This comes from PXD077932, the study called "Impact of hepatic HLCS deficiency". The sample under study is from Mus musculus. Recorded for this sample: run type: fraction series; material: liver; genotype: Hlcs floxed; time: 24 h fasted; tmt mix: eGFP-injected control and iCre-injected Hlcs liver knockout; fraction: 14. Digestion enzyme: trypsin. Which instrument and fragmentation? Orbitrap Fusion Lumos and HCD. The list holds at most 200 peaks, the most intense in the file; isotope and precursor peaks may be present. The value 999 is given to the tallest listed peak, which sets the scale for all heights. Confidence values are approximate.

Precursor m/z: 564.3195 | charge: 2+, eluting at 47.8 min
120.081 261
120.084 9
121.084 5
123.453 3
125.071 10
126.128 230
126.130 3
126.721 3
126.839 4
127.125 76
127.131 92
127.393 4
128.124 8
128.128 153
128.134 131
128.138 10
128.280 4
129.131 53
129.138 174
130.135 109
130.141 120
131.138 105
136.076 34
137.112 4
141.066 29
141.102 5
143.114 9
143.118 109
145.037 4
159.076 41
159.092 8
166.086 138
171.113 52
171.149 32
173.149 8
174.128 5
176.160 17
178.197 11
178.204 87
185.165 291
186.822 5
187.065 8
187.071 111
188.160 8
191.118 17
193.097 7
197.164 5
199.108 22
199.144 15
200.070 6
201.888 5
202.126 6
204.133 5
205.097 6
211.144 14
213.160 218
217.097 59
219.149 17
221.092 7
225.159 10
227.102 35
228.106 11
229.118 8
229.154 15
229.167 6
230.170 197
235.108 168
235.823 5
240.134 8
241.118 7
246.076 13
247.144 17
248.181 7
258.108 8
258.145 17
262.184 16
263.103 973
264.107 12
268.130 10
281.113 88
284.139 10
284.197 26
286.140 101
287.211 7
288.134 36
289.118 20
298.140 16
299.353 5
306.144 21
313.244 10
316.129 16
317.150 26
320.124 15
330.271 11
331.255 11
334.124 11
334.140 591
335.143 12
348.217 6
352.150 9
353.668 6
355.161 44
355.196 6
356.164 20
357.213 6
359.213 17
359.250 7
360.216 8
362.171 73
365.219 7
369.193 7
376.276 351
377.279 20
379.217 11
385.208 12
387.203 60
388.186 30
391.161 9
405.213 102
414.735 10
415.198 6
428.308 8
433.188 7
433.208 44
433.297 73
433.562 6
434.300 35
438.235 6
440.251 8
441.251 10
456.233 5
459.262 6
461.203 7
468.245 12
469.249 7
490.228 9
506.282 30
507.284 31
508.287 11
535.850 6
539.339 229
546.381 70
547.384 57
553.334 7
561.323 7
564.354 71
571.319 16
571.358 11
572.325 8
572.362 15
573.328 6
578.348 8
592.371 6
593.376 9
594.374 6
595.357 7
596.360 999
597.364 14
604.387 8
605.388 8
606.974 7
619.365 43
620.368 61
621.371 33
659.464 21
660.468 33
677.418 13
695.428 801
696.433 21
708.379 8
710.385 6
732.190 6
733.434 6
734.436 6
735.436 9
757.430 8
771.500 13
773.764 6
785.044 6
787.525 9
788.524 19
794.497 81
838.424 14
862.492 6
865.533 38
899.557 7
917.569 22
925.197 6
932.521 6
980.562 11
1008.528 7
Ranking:
- FDAVVGYK[+229.1629] (prob. 99%)
Molecular formula: C51[13C]4H83N10[15N]O14; Calculated monoisotopic mass: 1126.6226 Da; Cleavages seen: 7 of 7; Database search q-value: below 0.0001; Protein match: Estradiol 17-beta-dehydrogenase 11 (Hsd17b11, Q9EQ06); Residues: 289-296; Protein's organism: Mus musculus; Measured neutral mass: 1126.624 Da; Residues the ladder does not order: none
Fragment annotation: 596.36 y3, 263.10 b2, 695.43 y4, 334.14 b3, 376.28 y1, 120.08 Imm-F, 126.13 tag reporter, 539.34 y2, 230.17 cleaved tag, 129.14 tag reporter, 235.11 a2, 128.13 tag reporter, 128.13 tag reporter, 130.14 tag reporter, 187.07 int DA, 130.14 tag reporter, 143.12 int AV-CO, 131.14 tag reporter, 405.21 a4, 286.14 int DAV, 127.13 tag reporter, 794.50 y5, 127.13 tag reporter, 129.13 tag reporter, 171.11 int AV, 433.21 b4, 159.08 int DA-CO, 865.53 y6, 136.08 Imm-Y, 171.15 int VV-CO, 696.43 y4 isotope, 306.14 a3, 377.28 y1 isotope, 316.13 b3-H2O, 199.14 int VV, 597.36 y3 isotope, 677.42 y4-H2O, 264.11 b2 isotope, 385.21 int DAVV, 335.14 b3 isotope, 980.56 y7, 128.14 tag reporter, 578.35 y3-H2O, 128.12 tag reporter, 193.10 int GY-CO, 221.09 int GY, 359.25 y1-NH3, 348.22 y4^2+, 415.20 b4-H2O, 121.08 Imm-F isotope, 126.13 tag reporter